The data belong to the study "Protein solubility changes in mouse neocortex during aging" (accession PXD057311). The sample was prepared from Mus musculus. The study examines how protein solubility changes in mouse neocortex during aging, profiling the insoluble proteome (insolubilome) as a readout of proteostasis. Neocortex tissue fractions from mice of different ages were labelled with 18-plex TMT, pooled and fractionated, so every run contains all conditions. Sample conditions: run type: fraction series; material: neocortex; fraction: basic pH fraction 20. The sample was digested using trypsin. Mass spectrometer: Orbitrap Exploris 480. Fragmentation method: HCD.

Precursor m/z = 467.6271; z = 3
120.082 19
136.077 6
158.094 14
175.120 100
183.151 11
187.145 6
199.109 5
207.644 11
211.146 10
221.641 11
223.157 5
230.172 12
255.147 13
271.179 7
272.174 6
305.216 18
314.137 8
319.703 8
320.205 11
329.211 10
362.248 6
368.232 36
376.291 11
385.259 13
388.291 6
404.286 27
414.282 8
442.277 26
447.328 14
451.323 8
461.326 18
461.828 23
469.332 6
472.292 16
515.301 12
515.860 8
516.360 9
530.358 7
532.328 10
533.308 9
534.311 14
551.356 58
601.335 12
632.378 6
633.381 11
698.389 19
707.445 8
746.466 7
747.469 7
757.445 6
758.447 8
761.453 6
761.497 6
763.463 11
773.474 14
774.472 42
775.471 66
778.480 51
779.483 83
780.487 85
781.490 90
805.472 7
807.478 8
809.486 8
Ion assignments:
mz,ion
175.120,y1
533.308,y5
632.378,y6
442.277,b1
221.641,b1 2+
158.094,y1-NH3
515.301,y5-H2O
319.703,b3-H2O 2+
414.282,a1
305.216,whole tag
Rank 1: [+304.2071]-HLTIVSLASR
ID confidence: strong
Close rivals: -
Elemental formula: C56[13C]7H110N16[15N]2O17
Error: +8.8 ppm
Backbone bonds with an ion: 4 of 9
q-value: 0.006
Protein match: COP9 signalosome complex subunit 7b (Cops7b, Q8BV13)
Residues: 98-107
Organism: Mus musculus
Order not shown by the fragments: L2-I4, S6-S9